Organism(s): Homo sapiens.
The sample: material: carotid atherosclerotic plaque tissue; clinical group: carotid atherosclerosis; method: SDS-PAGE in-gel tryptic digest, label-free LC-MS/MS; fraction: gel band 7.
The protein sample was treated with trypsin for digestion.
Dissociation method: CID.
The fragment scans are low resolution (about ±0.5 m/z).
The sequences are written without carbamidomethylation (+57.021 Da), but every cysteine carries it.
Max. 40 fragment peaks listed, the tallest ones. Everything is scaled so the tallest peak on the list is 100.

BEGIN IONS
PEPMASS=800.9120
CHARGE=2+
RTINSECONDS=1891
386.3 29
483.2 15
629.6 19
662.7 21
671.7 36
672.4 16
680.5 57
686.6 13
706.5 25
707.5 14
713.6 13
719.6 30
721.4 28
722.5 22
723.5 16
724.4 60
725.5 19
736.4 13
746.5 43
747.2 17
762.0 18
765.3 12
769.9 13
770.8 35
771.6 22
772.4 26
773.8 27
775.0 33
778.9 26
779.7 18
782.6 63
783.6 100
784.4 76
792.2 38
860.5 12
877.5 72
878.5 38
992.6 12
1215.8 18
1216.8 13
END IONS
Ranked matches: {"LKHTEN(deam)TFSRPGGR": 0.80}
Measured neutral mass: 1599.809 Da
Interpreted peaks: y4 (386.3) | y6 (629.6) | y12²⁺ (680.5) | b6-H2O (706.5) | b6 (724.4) | b6 13C (725.5) | prec-H2O²⁺ (792.2) | y8-NH3 (860.5) | y8 (877.5) | y8 13C (878.5) | y9 (992.6) | b10 (1215.8) | b10 13C (1216.8)